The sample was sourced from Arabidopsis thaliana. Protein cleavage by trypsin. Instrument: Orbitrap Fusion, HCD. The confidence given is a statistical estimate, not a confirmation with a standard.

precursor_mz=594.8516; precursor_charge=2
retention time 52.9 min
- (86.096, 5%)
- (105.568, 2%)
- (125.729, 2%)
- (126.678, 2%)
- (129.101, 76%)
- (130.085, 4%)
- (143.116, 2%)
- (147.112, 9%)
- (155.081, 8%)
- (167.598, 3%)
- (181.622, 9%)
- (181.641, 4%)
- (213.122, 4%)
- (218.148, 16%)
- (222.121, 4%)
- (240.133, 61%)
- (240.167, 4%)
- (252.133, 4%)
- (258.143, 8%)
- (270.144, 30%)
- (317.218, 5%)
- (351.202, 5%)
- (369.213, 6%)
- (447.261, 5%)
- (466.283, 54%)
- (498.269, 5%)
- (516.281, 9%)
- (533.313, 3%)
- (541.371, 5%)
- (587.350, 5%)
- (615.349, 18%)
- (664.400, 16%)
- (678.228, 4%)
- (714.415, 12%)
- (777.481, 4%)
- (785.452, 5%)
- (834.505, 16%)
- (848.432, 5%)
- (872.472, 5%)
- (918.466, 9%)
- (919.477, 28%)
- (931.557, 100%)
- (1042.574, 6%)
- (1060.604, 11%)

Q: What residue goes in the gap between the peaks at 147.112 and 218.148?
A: Difference 71.036, in line with alanine (A) (residue mass 71.037).

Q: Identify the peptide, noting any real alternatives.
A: KEPGITFVVAK
Certainty: confident, 99%

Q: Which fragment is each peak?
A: 931.557 -> y(9) | 129.101 -> y(1)-H2O | 240.133 -> b(2)-H2O | 466.283 -> y(9)++ | 615.349 -> internal PGITFV | 834.505 -> y(8) | 664.400 -> y(6) | 218.148 -> y(2) | 1060.604 -> y(10) | 516.281 -> internal PGITF | 147.112 -> y(1) | 258.143 -> b(2) | 155.081 -> internal PG | 1042.574 -> b(10) | 369.213 -> internal PGIT | 872.472 -> b(8) | 86.096 -> L/I immonium | 317.218 -> y(3) | 447.261 -> internal TFVV | 777.481 -> y(7) | 130.085 -> y(1)-NH3

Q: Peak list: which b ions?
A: b2, b8 and b10.

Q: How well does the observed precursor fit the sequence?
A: Calculated m/z: 594.8530; error: -2.3 ppm.